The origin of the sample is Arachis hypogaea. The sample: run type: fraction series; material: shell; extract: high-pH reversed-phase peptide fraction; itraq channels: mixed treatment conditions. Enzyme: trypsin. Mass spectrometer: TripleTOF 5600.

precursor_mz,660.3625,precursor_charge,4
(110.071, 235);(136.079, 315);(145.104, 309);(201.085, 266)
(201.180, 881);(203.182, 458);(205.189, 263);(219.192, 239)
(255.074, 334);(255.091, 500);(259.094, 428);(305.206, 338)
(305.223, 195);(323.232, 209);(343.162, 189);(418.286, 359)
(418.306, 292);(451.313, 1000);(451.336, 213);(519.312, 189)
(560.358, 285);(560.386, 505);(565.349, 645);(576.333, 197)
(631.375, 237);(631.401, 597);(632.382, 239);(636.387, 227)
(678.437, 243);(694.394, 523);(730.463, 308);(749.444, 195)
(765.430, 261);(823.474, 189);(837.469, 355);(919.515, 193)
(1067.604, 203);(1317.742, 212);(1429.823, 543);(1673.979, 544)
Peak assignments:
y1 +K(+304.21): 451.313
y2 +N: 565.349
y3 +E: 694.394
y4 +A: 765.430
b1 +(+304.21)-I: 418.286
b3 +AA: 560.358
b4 +A: 631.401
b5 +V: 730.463
b11: 1429.823
b13(2+) +PF: 837.469
Interpretation: (+304.21)-IAAAVAEETRLPFVTAENK(+304.21) (90%)
Mods: an iTRAQ 8-plex tag on the N-terminus and an iTRAQ 8-plex tag on K19; Molecular formula: C104[13C]14H196N30[15N]2O35; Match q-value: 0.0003; Protein's organism: Arachis hypogaea